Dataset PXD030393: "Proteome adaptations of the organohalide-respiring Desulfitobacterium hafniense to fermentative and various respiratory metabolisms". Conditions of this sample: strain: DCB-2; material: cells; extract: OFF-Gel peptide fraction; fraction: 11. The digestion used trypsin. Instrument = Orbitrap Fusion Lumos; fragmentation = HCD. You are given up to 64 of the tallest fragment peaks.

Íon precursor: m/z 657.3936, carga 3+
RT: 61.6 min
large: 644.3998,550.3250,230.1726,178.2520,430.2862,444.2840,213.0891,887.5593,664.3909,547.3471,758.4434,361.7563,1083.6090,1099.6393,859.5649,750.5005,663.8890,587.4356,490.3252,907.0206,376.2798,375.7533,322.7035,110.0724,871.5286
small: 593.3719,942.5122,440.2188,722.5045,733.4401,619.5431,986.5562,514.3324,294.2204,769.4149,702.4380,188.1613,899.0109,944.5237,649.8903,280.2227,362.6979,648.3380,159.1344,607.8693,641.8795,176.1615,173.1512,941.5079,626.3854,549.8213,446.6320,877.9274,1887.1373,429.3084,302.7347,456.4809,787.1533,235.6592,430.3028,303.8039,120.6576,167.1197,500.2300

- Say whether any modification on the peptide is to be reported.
  Yes. Reportable: a TMT 6/10/11-plex tag on the N-terminus, a TMT 6/10/11-plex tag on K1 and a TMT 6/10/11-plex tag on K11.

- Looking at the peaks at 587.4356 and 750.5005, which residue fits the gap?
  Between the peaks lies a gap of 163.0649, matching tyrosine (Y), for which the residue mass is 163.0633.

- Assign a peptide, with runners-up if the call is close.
  [TMT6plex]-K[TMT6plex]YHPDINPGNK[TMT6plex] 99%

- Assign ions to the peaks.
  {"110.0724": "immonium H", "213.0891": "int PD", "230.1726": "whole tag", "294.2204": "b1++", "322.7035": "y4++", "375.7533": "b2++", "376.2798": "y1", "440.2188": "int PDIN", "444.2840": "b3++", "490.3252": "y2", "547.3471": "y3", "550.3250": "b5++", "587.4356": "b1", "626.3854": "y4-H2O", "644.3998": "y4", "663.8890": "b7++", "664.3909": "b7++ M+1", "722.5045": "a2", "750.5005": "b2", "758.4434": "y5", "859.5649": "a3", "871.5286": "y6", "887.5593": "b3", "986.5562": "y7", "1083.6090": "y8", "1099.6393": "b5"}

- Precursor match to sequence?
  Calculation gives m/z 657.3857, hence an error of +12.0 ppm.

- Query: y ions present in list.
  y1, y2, y3, y4, y5, y6, y7 and y8.